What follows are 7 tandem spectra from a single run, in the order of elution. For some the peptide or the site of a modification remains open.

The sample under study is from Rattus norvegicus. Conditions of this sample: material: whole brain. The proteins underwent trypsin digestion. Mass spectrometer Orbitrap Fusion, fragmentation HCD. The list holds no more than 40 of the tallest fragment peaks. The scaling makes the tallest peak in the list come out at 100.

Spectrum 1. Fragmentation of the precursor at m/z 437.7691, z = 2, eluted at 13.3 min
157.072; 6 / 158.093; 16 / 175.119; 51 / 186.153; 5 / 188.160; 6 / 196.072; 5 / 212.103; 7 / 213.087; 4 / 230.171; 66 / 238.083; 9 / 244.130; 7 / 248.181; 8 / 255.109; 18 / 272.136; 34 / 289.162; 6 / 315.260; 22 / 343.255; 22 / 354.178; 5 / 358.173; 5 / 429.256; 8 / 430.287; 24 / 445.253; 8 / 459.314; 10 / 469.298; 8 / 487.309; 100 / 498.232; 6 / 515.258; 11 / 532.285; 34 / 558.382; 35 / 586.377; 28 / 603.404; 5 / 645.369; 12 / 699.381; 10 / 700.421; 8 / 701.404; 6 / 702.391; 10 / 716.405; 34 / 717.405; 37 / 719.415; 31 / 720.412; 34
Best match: unidentified

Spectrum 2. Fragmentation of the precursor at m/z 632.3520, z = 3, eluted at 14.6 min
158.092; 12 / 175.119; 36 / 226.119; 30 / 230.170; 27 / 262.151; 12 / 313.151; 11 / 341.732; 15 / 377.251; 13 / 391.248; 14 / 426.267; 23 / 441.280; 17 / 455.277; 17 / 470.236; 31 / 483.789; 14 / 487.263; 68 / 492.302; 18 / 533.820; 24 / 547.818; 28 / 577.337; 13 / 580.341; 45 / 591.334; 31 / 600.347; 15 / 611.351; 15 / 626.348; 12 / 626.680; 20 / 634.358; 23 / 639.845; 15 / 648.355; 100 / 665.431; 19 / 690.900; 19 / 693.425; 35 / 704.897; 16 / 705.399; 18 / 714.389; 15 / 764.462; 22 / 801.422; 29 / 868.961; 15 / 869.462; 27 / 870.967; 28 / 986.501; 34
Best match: [TMT6plex]-YK[TMT6plex]TENSLNQPSR
Reliability: favoured
Fragment annotation: 487.26 -> y4, 175.12 -> y1, 470.24 -> y4-17, 591.33 -> b6(2+), 801.42 -> y7, 547.82 -> b5(2+), 230.17 -> cleaved tag, 626.68 -> prec-17(3+), 705.40 -> b8(2+)+i, 704.90 -> b8(2+), 714.39 -> y6, 626.35 -> prec-18(3+), 262.15 -> y2, 158.09 -> y1-17, 313.15 -> int QPS

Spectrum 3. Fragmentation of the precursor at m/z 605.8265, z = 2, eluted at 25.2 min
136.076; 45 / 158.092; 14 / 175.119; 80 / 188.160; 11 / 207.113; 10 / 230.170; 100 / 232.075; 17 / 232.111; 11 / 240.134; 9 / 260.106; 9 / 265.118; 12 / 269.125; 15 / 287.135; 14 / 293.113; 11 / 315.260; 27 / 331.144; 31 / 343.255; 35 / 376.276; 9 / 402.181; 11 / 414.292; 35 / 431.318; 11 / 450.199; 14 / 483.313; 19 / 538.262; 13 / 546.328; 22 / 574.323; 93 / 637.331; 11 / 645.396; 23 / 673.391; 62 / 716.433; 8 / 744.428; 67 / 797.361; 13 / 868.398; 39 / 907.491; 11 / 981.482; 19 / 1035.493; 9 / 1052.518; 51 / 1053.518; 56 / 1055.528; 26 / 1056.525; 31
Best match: [TMT6plex]-IAC[Carbamidomethyl]FSLDR
Reliability: uncertain
Fragment annotation: 230.17 -> cleaved tag, 574.32 -> b3, 175.12 -> y1, 868.40 -> y7, 343.26 -> b1, 414.29 -> b2, 315.26 -> a1, 546.33 -> a3, 158.09 -> y1-17, 797.36 -> y6, 637.33 -> y5

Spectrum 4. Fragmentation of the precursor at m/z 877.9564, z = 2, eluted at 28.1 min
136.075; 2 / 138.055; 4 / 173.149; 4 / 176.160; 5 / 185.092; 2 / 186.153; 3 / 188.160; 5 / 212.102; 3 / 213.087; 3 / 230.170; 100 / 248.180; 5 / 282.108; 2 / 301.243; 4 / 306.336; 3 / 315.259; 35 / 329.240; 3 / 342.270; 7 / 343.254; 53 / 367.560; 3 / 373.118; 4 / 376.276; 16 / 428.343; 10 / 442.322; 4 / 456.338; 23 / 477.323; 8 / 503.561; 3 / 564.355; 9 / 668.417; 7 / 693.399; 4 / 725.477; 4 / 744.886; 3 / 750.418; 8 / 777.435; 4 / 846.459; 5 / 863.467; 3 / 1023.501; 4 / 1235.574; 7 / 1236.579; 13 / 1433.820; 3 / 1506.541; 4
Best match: [TMT6plex]-IIPDC[Carbamidomethyl]SM[Oxidation]ESTK[TMT6plex]
Reliability: probable
Fragment annotation: 230.17 -> cleaved tag, 343.25 -> b1, 315.26 -> a1, 456.34 -> b2, 376.28 -> y1, 428.34 -> a2, 564.36 -> y3, 477.32 -> y2, 1235.57 -> y9-64, 668.42 -> b4, 693.40 -> y4, 1023.50 -> y7-64, 373.12 -> int PDC[Carbamidomethyl], 863.47 -> y6-64, 213.09 -> int PD, 185.09 -> int PD-28

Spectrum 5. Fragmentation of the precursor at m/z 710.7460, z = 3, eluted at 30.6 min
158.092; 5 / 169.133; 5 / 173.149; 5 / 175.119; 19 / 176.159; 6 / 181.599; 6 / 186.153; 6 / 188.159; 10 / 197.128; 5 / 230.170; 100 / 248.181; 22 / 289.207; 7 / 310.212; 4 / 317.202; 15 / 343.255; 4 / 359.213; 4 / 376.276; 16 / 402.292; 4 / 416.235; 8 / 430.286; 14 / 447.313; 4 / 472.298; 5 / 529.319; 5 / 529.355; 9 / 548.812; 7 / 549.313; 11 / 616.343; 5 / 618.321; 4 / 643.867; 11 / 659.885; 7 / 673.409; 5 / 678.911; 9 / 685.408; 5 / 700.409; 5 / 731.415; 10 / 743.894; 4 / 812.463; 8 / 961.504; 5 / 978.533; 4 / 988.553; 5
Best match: [TMT6plex]-SLVSDTEK[TMT6plex]PVLAQER
Reliability: probable
Fragment annotation: 230.17 -> cleaved tag, 175.12 -> y1, 317.20 -> b1, 430.29 -> b2, 731.42 -> b5, 529.36 -> b3, 812.46 -> y7, 289.21 -> a1, 659.89 -> b8(2+), 700.41 -> y10(2+), 685.41 -> int TEK[TMT6plex]P, 158.09 -> y1-17, 961.50 -> b7, 616.34 -> y5, 402.29 -> a2, 310.21 -> int PVL

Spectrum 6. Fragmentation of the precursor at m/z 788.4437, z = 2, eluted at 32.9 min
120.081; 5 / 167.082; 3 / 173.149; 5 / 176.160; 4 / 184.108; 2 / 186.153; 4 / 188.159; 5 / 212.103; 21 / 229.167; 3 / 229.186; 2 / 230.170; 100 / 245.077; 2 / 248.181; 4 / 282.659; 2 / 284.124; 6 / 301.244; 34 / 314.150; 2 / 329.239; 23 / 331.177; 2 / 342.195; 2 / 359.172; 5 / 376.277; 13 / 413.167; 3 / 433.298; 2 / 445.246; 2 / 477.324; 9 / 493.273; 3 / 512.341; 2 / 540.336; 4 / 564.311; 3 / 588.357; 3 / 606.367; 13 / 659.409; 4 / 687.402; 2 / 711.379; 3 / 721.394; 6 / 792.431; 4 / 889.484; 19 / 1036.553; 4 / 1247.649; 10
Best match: [TMT6plex]-VPNFPADETK[TMT6plex]
Reliability: secure
Fragment annotation: 230.17 -> cleaved tag, 301.24 -> a1, 329.24 -> b1, 212.10 -> int PN, 889.48 -> y6, 376.28 -> y1, 606.37 -> y3, 1247.65 -> y9, 477.32 -> y2, 284.12 -> int PAD, 721.39 -> y4, 120.08 -> imm. F, 359.17 -> int PNF, 1036.55 -> y7, 540.34 -> b3, 792.43 -> y5, 659.41 -> a4, 588.36 -> y3-18, 413.17 -> int PADE, 184.11 -> int PN-28, 687.40 -> b4, 445.25 -> y6(2+), 512.34 -> a3, 245.08 -> int DE

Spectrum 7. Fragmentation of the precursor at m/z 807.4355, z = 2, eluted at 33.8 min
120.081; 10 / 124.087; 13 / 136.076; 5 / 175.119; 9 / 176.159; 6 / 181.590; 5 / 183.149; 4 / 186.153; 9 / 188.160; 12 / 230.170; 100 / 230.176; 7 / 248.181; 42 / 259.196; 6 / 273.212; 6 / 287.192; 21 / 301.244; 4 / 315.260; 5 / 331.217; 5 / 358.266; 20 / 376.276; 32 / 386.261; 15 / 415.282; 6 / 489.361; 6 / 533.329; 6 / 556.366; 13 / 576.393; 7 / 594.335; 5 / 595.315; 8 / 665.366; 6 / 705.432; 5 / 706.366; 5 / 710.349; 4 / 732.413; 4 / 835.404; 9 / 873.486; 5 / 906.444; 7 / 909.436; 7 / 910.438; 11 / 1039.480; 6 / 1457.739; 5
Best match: [TMT6plex]-GVFC[Carbamidomethyl]TDESIK[TMT6plex]
Reliability: probable
Fragment annotation: 230.17 -> cleaved tag, 376.28 -> y1, 287.19 -> b1, 358.27 -> a2, 386.26 -> b2, 120.08 -> imm. F, 909.44 -> b6, 576.39 -> y3, 489.36 -> y2, 533.33 -> b3, 259.20 -> a1, 705.43 -> y4